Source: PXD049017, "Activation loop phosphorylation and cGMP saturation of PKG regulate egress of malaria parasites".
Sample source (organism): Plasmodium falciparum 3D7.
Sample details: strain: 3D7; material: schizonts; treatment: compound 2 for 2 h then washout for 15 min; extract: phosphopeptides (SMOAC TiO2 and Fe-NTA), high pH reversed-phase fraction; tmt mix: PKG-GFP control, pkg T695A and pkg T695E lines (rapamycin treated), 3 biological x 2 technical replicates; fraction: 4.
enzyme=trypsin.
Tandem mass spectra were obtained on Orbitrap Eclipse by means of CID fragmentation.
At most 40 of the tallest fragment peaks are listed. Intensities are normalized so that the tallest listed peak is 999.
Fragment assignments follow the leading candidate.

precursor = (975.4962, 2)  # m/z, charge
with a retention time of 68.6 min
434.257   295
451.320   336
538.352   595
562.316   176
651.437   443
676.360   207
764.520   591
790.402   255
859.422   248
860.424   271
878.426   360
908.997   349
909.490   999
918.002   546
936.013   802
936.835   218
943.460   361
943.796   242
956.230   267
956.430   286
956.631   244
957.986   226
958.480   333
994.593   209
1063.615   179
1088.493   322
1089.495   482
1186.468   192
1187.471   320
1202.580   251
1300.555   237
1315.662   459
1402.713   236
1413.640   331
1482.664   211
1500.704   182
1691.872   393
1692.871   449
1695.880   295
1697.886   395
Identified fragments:
y1 +K[TMTpro]: 451.320
y2 +S: 538.352
y3 +L: 651.437
y4 +I: 764.520
b1 +[TMTpro]-E: 434.257
b2 +Q: 562.316
b3 +N: 676.360
b4 +N: 790.402
b7 +S[Phospho]ND: 1186.468
b5-H3PO4: 859.422
b7-H3PO4: 1088.493
b5-H3PO4 M+1: 860.424
Call: [TMTpro]-EQNNS[Phospho]NDILSK[TMTpro] - confident, 99%
Mods: a TMTpro tag on the N-terminus, phosphorylation on S5 and a TMTpro tag on K11
Elemental formula: C66[13C]14H135N18[15N]4O31P
Calculated monoisotopic mass: 1948.9752 Da
Mass error: +1.3 ppm
Matched intensity: 29%
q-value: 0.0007
Species: Plasmodium falciparum
Measured neutral mass: 1948.978 Da
Stretches of unproven order: S5-D7